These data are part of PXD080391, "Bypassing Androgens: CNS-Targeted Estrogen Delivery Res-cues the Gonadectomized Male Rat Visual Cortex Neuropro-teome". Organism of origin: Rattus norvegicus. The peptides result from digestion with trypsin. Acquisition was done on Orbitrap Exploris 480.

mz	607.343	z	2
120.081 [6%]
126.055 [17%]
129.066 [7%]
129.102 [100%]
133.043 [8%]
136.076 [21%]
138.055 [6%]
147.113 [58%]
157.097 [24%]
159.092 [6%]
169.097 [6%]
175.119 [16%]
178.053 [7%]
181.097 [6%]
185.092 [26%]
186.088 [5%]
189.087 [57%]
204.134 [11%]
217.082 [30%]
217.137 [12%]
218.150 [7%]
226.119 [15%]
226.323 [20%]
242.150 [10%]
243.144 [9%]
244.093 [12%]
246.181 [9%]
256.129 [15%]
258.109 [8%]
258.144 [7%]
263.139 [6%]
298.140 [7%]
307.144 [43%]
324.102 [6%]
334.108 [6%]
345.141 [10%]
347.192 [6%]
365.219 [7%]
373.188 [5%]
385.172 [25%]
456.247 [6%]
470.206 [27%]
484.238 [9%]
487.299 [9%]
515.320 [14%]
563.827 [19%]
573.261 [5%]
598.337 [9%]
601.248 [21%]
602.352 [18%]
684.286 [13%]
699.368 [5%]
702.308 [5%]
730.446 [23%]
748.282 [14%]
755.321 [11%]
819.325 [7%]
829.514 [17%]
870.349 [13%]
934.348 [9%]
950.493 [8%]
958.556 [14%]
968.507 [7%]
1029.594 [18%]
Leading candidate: SPAEVKSPATVK (99%)
Mods: none
Share of listed intensity explained: 45%
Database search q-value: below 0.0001
Species: Rattus norvegicus
Fragment ions:
m/z 129.10: y1-H2O
m/z 147.11: y1
m/z 185.09: b2
m/z 385.17: b4
m/z 157.10: a2
m/z 730.45: y7
m/z 563.83: y11++
m/z 602.35: y6
m/z 1029.59: y10
m/z 829.51: y8
m/z 256.13: b3
m/z 515.32: y5
m/z 958.56: y9
m/z 598.34: prec-H2O++
m/z 246.18: y2
m/z 484.24: b5
m/z 950.49: b10-H2O
m/z 968.51: b10
m/z 298.14: int. PAE
m/z 456.25: a5
m/z 699.37: b7
Probable second peptide in the scan: SENKNEGQDAM(+15.99)MYC(+57.02)K [z=3] - b2 217.08, y2 307.14, y3 470.21, b5 573.26, y4 601.25, b6 702.31, y5 748.28, y6 819.33, y7 934.35